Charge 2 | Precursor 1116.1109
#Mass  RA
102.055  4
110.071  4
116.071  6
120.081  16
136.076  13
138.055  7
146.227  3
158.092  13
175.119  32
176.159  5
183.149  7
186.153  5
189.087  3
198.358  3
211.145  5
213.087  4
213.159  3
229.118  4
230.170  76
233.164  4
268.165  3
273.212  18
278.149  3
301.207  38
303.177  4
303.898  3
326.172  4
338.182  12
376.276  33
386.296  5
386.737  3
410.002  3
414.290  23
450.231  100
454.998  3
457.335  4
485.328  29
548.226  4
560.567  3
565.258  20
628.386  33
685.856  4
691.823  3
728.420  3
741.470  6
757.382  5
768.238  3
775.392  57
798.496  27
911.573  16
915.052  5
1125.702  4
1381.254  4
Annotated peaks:
175.12: y1+
450.23: y4+
565.26: y5+
775.39: y7+
301.21: b1+
414.29: b2+
485.33: b3+
628.39: b4+
741.47: b5+
798.50: b6+
911.57: b7+
158.09: y1-NH3+
548.23: y5-NH3+
757.38: y7-H2O+
273.21: a1+
386.30: a2+
457.34: a3+
183.15: internal-PL-CO
189.09: internal-ST
211.15: internal-PL
213.09: internal-DP
229.12: internal-LD
268.17: internal-PAV
326.17: internal-DPL
136.08: imm. Y
230.17: whole tag
Proposed peptides: {"[+229.1629]-AIAE[+14.0157]LGIYPAVDPLDSTSR": "90%"}
Calculated mass: 2230.2048 Da | Error: +1.1 ppm | Share of listed intensity explained: 78% | Backbone bonds with an ion: 11 of 18 | Source protein: ATP synthase F(1) complex catalytic subunit beta, mitochondrial (Atp5f1b, P56480) | Protein's organism: Mus musculus | Observed mass: 2230.207 Da | Order not shown by the fragments: Y8-D12, P13-L14, S16-S18

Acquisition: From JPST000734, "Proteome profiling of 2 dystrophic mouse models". The sample material stems from Mus musculus. Sample conditions: strain: C57BL/6 background; material: tibialis anterior muscle; health: mixed: healthy and Duchenne muscular dystrophy models; time: 16 weeks of age; multiplexed genotypes: wild type, mdx, mdx52 (3 mice each); fraction: IEF fraction 12. The protease used was trypsin. Tandem mass spectra were obtained on Q Exactive by means of HCD fragmentation.